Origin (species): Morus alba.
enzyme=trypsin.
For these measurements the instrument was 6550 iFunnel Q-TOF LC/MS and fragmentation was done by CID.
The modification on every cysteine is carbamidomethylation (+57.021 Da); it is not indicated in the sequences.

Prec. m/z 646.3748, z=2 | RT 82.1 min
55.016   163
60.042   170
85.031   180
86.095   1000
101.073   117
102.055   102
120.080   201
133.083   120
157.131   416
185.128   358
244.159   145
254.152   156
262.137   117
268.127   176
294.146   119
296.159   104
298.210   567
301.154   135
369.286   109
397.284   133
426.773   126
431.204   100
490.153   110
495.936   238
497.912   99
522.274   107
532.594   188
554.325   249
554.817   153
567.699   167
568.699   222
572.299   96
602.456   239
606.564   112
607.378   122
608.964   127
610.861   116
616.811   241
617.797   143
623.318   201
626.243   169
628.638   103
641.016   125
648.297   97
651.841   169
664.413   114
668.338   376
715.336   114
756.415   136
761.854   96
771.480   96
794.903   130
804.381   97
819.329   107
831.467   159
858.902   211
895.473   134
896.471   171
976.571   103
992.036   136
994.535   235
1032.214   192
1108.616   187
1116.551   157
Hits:
  AILVNIFGGIM(ox)K 0.99
Mods: oxidation on M11 | Calculated monoisotopic mass: 1290.7370 Da | Matched intensity: 39% | Bonds covered: 7 of 11 | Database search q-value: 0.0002 | From protein: Succinate--CoA ligase [ADP-forming] subunit beta, mitochondrial (L484_005931, W9R0G6) | Order not fixed by the main ion series: N5-I6, G8-I10, M11-K12
Annotated peaks:
- imm L/I, 86.095
- imm F, 120.080
- a2, 157.131
- b2, 185.128
- y2, 294.146
- b3, 298.210
- a4, 369.286
- b4, 397.284
- y10++, 554.325
- b6-NH3, 607.378
- y11++, 610.861
- y6, 668.338
- b7, 771.480
- y8-CH4SO, 831.467
- y8, 895.473
- y9, 994.535